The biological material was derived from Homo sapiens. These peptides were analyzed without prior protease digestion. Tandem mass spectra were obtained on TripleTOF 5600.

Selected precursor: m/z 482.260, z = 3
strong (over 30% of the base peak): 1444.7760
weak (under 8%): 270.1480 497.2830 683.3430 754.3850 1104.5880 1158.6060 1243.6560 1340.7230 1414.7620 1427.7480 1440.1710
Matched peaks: 270.1480 y3, 497.2830 y5, 683.3430 y7, 754.3850 y8, 1104.5880 y11, 1243.6560 y12-NH3, 1340.7230 y13-NH3, 1158.6060 b11-NH3, 1444.7760 precursor
Putative peptide: SPRPPRAGEARPGP
Estimated probability: 0.90
Competing matches: nothing close
Modified residues: none
Chemical formula: C61H101N23O18
Calculated monoisotopic mass: 1443.7695 Da
Explained intensity: 96%
Protein: Sequestosome-1 (SQSTM1, Q13501)
Residues: 207-220
Species: Homo sapiens
Precursor neutral mass: 1443.758 Da
Stretches of unproven order: S1-R3, P4-R6, G8-E9, A10-R11, P12-P14